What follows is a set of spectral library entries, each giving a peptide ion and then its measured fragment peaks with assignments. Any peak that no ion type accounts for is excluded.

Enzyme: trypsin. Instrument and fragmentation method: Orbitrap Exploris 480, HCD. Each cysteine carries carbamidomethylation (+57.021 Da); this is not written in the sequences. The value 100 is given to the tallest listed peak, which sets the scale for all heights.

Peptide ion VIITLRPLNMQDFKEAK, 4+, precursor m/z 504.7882
101.0712 17 immonium Q
102.0549 18 immonium E
104.0530 14 immonium M
120.0809 38 immonium F
129.1026 54 y1-H2O
130.0867 9 y1-NH3
147.1134 14 y1
185.1652 100 a2
187.1444 15 internal IT-CO
199.1808 21 internal II-CO
201.1234 10 y2-NH3
213.1603 28 b2
215.1397 15 internal IT
218.1505 16 y2
227.1753 12 internal II
329.1848 11 y3-H2O
347.1958 8 y3
564.3019 17 y14^3
601.9976 47 y15^3
622.3493 13 y5
737.3832 23 y6
795.4279 23 y13^2
837.4349 13 y14-NH3^2
845.9526 59 y14^2
865.4483 9 y7
ID confidence: 99%

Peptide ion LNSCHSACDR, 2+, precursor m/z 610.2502
110.0718 19 immonium H
133.0429 16 immonium C(cam)
175.1189 37 y1
228.1332 32 b2
315.1651 15 b3
373.1572 21 y6^2
450.1853 16 y3
453.1731 22 y7^2
457.1876 16 b4-H2O
496.6876 80 y8^2
521.2122 23 y4
545.2003 19 y9-NH3^2
553.7061 100 y9^2
601.2397 39 parent-H2O^2
601.7386 72 parent-NH3^2
608.2477 85 y5
612.2556 20 b5
745.2975 74 y6
992.3705 65 y8
ID confidence: 99%

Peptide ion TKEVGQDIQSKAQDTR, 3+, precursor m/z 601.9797
101.0713 6 immonium Q
102.0552 6 immonium E
175.1198 6 y1
212.1397 11 b2-H2O
213.1232 4 b2-NH3
216.1347 5 internal SK
230.1502 40 b2
276.1668 97 y2
286.1390 5 internal EVG
301.1140 6 internal GQD
341.1833 6 b3-H2O
359.1931 23 b3
391.1927 4 y3
403.2128 5 y7^2
458.2606 10 b4
458.7297 4 y8-NH3^2
467.2399 4 y8^2
519.2510 8 y4
523.7828 15 y9^2
568.2971 17 y15^3
581.2968 7 y10^2
590.2907 26 y5
595.9756 9 parent-H2O^3
596.3075 12 parent-NH3^3
636.8104 3 y11-NH3^2
643.3361 4 b6
645.3261 5 y11^2
673.8371 61 y12^2
714.3629 5 y13-H2O^2
714.8610 6 y13-NH3^2
718.3848 8 y6
723.3718 49 y13^2
756.3710 4 b14-NH3^2
758.3690 12 b7
764.8859 32 b14^2
778.8879 23 y14-H2O^2
787.8932 100 y14^2
805.4164 24 y7
871.4612 5 b8
916.4445 3 y8-NH3
933.4745 17 y8
999.5060 3 b9
1046.5680 7 y9
1161.5848 7 y10
ID confidence: 99%